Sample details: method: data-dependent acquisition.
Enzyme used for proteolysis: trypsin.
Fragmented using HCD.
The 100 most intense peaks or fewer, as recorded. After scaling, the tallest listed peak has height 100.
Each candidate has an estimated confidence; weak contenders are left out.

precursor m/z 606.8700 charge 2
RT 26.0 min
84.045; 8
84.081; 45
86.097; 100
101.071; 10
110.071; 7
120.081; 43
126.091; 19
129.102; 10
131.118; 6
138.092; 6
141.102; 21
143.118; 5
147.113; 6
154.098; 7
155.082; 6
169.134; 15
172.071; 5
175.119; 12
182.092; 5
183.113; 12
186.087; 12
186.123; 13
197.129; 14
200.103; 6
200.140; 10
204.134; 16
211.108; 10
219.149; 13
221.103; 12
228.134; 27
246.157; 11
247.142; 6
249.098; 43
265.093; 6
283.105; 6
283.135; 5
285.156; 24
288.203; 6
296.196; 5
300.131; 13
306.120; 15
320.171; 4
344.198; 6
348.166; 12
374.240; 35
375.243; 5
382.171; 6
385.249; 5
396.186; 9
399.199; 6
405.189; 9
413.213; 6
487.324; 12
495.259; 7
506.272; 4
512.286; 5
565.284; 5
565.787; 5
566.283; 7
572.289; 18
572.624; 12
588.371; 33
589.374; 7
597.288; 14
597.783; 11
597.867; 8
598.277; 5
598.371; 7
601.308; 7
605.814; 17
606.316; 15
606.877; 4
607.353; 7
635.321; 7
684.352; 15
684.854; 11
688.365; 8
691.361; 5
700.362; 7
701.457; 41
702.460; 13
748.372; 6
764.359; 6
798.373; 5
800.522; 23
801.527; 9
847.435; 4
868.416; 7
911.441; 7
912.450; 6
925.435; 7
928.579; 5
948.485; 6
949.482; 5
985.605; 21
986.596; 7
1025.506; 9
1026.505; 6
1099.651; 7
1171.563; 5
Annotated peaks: 84.05 = imm(Q-NH3), 84.08 = imm(K-NH3), 86.10 = imm(L/I), 101.07 = imm(Q), 126.09 = imm(K(ac)-NH3), 129.10 = y1-H2O+, 143.12 = imm(K(ac)), 147.11 = y1+, 186.12 = y2-H2O+, 200.14 = a2+, 204.13 = y2+, 211.11 = b2-NH3+, 228.13 = b2+, 285.16 = b3+, 300.13 = internal NGQ, 374.24 = y3+, 375.24 = y3+ isotope, 396.19 = b4-NH3+, 399.20 = internal NGQV, 413.21 = b4+, 487.32 = y4+, 495.26 = b5-NH3+, 512.29 = b5+, 588.37 = y5+, 589.37 = y5+ isotope, 597.87 = precursor-H2O++, 598.37 = precursor-H2O++ isotope, 701.46 = y6+, 702.46 = y6+ isotope, 800.52 = y7+, 801.53 = y7+ isotope, 928.58 = y8+, 985.61 = y9+, 1099.65 = y10+
Shortlist:
1) INGQVITIK(+42.01)GK [90%]
Modified residues: acetylation on K9
Precursor mass error: +1.4 ppm
Share of listed intensity explained: 48%
Backbone bonds with an ion: 10 of 10
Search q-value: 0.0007
Neutral mass: 1211.725 Da
Order taken from the database: none